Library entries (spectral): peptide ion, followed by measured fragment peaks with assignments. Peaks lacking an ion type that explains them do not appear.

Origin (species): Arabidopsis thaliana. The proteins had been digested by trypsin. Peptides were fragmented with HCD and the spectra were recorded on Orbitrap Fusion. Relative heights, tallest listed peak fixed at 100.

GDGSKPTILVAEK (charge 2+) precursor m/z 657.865
870.517=51 "y8"; 869.472=11 "b9"; 853.512=6 "y8-NH3"; 756.391=10 "b8"; 649.365=13 "precursor-NH3²⁺"; 559.348=7 "y5"
524.344=6 "internal-PTILV"; 446.263=11 "y4"; 445.202=5 "b5"; 425.275=11 "internal-PTIL"; 347.193=26 "y3"; 317.110=9 "b4"
312.191=9 "internal-PTI"; 299.100=5 "b4-H2O"; 276.155=17 "y2"; 258.145=17 "y2-H2O"; 230.077=4 "b3"; 173.055=8 "b2"
147.112=26 "y1"; 130.086=9 "y1-NH3"; 129.102=100 "y1-H2O"
P(correct): 0.99

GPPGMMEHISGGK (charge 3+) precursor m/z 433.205
1046.482=33 "y10"; 858.412=20 "y8"; 683.267=13 "internal-PGMMEH"; 598.330=18 "y6"; 572.267=10 "y11²⁺"; 546.201=8 "internal-PGMME"
523.738=14 "y10²⁺"; 461.272=11 "y5"; 398.150=10 "internal-MEH"; 348.189=35 "y4"; 286.122=15 "internal-PGM"; 261.155=10 "y3"
155.081=56 "b2"; 147.112=12 "y1"; 130.086=13 "y1-NH3"; 129.102=18 "y1-H2O"; 127.086=100 "a2"; 110.071=6 "H immonium"
104.053=8 "M immonium"
P(correct): 0.99

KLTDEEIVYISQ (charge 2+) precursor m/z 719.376
1204.643=19 "b10"; 1091.563=65 "b9"; 928.498=72 "b8"; 829.433=35 "b7"; 801.436=16 "a7"; 716.348=13 "b6"
347.190=10 "y3"; 234.108=100 "y2"; 217.082=31 "y2-NH3"; 216.098=12 "y2-H2O"; 147.076=67 "y1"; 136.076=43 "Y immonium"
130.050=27 "y1-NH3"
P(correct): 0.99

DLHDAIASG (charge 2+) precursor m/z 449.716
736.362=11 "b7"; 665.326=35 "b6"; 637.331=12 "a6"; 552.242=100 "b5"; 524.247=14 "a5"; 481.204=50 "b4"
440.712=5 "precursor-H2O²⁺"; 437.215=13 "internal-LHDA"; 366.178=18 "b3"; 348.168=10 "b3-H2O"; 324.130=11 "internal-HDA"; 253.093=22 "internal-HD"
216.098=17 "y3-H2O"; 201.123=7 "a2"; 163.071=93 "y2"; 159.076=18 "internal-AS"; 145.061=11 "y2-H2O"; 131.081=8 "internal-AS-CO"
110.071=23 "H immonium"; 86.096=41 "L/I immonium"
P(correct): 0.98

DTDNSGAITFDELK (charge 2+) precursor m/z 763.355
1080.557=63 "y10"; 993.526=91 "y9"; 936.506=30 "y8"; 865.466=86 "y7"; 752.385=100 "y6"; 651.334=43 "y5"
644.218=23 "b7-NH3"; 533.186=18 "b5"; 504.264=27 "y4"; 493.192=16 "internal-TFDE"; 428.142=13 "b4-H2O"; 392.147=10 "internal-FDE"
389.242=15 "y3"; 371.232=10 "y3-H2O"; 364.150=14 "internal-TFD"; 317.110=11 "internal-DNS"; 314.098=29 "b3-H2O"; 260.197=29 "y2"
230.076=11 "internal-DN"; 217.082=32 "b2"; 202.083=18 "internal-NS"; 199.071=47 "b2-H2O"; 189.087=49 "a2"; 147.113=13 "y1"
129.102=12 "y1-H2O"; 120.080=16 "F immonium"
P(correct): 0.99